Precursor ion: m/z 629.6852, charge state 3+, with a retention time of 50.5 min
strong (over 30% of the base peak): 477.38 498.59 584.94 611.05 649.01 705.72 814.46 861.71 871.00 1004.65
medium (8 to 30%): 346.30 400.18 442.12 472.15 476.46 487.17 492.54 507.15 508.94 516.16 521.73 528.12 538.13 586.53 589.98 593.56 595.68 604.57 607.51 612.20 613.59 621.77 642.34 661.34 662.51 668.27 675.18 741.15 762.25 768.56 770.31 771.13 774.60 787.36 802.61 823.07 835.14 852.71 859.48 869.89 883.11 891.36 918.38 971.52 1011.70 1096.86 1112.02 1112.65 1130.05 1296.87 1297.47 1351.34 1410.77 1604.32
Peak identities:
mz,ion
346.30,y3 +QAK
477.38,y4 +M
661.34,y6 +AL
891.36,y8 +TE
1004.65,y9 +L
642.34,b6
770.31,b7 +Q
442.12,b8++ +I
498.59,b9++ +L
1297.47,b12 +TEA
649.01,b12++
1410.77,b13 +L
705.72,b13++
871.00,b16++ +MQA
814.46,y15-H2O++
662.51,y6 isotope
Call: IQGITEQILTEALMQAK
Conf.: 0.99
Close rivals: none
PTMs: none | Calculated monoisotopic mass: 1886.0183 Da | Error: +8.2 ppm | Share of listed intensity explained: 43% | Bond coverage: 9 of 16 | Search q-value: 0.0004 | Protein: Polyribonucleotide nucleotidyltransferase (pnp, A0A2T5IRH4) | Organism: Trichococcus patagoniensis | Measured neutral mass: 1886.034 Da | Order not fixed by the main ion series: I1-E6, T10-E11, Q15-A16

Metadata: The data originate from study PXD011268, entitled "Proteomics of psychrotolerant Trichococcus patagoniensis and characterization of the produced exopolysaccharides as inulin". Derived from Trichococcus patagoniensis. Sample details: strain: DSM 18806T; material: cells; treatment: growth at 0 °C; extract: French press lysate, in-gel tryptic digest; fraction: gel slice b. The peptides result from digestion with trypsin. Fragmentation was carried out by CID, with LTQ Orbitrap as the instrument. MS2 resolution: low (0.5 m/z tolerance).